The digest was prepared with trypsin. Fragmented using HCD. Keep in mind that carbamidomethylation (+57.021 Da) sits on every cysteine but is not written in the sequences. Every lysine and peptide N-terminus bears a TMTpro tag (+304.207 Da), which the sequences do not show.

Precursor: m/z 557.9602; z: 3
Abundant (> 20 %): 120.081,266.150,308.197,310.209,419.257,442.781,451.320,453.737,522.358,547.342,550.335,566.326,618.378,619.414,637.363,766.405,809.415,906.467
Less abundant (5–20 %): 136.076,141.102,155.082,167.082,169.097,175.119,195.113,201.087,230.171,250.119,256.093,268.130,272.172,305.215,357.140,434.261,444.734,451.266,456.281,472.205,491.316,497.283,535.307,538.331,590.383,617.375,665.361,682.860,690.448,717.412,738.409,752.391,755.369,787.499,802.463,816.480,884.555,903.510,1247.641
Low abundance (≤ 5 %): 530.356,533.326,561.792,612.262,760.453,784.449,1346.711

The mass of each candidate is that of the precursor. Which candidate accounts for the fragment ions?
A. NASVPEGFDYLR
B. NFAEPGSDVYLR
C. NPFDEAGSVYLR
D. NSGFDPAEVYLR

Selected: B, NFAEPGSDVYLR.

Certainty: very strong
Ion assignments: imm(F) = 120.081, imm(Y) = 136.076, y1+ = 175.119, cleaved tag = 305.215, int PGSD = 357.140, b1+ = 419.257, y8-H2O++ = 444.734, y3+ = 451.266, y8++ = 453.737, a2+ = 538.331, y4+ = 550.335, b2+ = 566.326, b3+ = 637.363, y5+ = 665.361, a4+ = 738.409, y6+ = 752.391, b4+ = 766.405, y7+ = 809.415, y8+ = 906.467